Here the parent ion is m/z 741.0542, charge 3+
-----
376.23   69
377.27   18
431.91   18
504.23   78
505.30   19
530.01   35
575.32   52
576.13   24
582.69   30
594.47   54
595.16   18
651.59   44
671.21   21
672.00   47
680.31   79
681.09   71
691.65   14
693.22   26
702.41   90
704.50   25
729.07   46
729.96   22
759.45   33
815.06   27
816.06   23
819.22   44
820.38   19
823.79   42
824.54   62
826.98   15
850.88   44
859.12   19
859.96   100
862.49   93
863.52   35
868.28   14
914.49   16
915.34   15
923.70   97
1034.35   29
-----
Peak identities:
- y1+, 376.23
- y2+, 504.23
- y3+, 575.32
- y4+, 704.50
- y5+, 819.22
- y7+, 1034.35
- y8++, 582.69
- y10++, 680.31
- b5+, 862.49
- b5++, 431.91
- b7++, 530.01
- b8++, 594.47
- b9++, 651.59
- b11++, 759.45
- b12++, 823.79
- b14++, 923.70
- b12-H2O++, 815.06
- b14-H2O++, 914.49
- y1+ isotope, 377.27
- y2+ isotope, 505.30
- y3+ isotope, 576.13
- y5+ isotope, 820.38
- b5+ isotope, 863.52
Candidates, best first:
#1 K[TMT6plex]PDYEPVENTDEAQK[TMT6plex] | 60%
#2 [TMT6plex]-KPDYEPVENTDEAQK[TMT6plex] | 40%
The fragments leave the site open.
Protein: ADP-ribosylation factor GTPase-activating protein 3 (ARFGAP3, Q9NP61); Location: 405-419; Protein's organism: Homo sapiens

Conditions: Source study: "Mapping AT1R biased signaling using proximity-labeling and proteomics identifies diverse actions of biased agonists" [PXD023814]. The biological material was derived from Homo sapiens. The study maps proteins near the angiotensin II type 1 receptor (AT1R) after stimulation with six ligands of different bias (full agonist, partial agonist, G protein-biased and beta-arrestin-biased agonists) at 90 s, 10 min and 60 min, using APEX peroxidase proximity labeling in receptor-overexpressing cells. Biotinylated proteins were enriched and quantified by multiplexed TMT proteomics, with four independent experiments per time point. Sample details: material: cells (streptavidin-enriched proximity-labeled proteins); genotype: doxycycline-inducible AT1R-APEX overexpression; extract: biotin-streptavidin enrichment; method: TMT multiplexed labeling, Orbitrap. For digestion, trypsin was used. The fragmentation method was CID. The fragment scans are low resolution (about ±0.5 m/z).